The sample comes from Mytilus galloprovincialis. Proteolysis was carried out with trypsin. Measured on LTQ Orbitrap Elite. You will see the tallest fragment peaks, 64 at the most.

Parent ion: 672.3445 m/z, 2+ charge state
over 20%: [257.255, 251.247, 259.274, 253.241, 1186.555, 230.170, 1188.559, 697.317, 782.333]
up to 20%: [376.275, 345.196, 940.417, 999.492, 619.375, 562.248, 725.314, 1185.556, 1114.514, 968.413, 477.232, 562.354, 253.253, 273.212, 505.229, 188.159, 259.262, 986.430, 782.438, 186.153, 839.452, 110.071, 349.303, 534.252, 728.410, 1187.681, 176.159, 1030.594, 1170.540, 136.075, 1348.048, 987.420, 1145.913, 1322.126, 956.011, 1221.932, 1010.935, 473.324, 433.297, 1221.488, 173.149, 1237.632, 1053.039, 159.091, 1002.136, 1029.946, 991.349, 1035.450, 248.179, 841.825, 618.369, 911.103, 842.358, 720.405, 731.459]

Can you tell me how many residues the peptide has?
Peptide length = 7 residues.

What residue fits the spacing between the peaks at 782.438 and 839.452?
A residue mass of 57.021, that of glycine (G), matches the observed gap of 57.014.

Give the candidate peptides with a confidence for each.
[+229.1629]-DC[+57.0215]GYGWK[+229.1629]
Estimated confidence: 99%

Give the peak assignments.
immonium Y at 136.075, immonium W at 159.091, tag ion at 230.170, b1 at 345.196, y1 at 376.275, a2 at 477.232, b2 at 505.229, a3 at 534.252, b3 at 562.248, y2 at 562.354, y3 at 619.375, a4 at 697.317, b4 at 725.314, b5 at 782.333, y4 at 782.438, y5 at 839.452, a6 at 940.417, b6 at 968.413, y6 at 999.492

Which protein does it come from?
C-type lectin superfamily 17 member A (MGAL_10B059487, A0A8B6EA68), residues 20 to 26.

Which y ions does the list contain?
y1, y2, y3, y4, y5 and y6.

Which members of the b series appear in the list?
b1, b2, b3, b4, b5 and b6.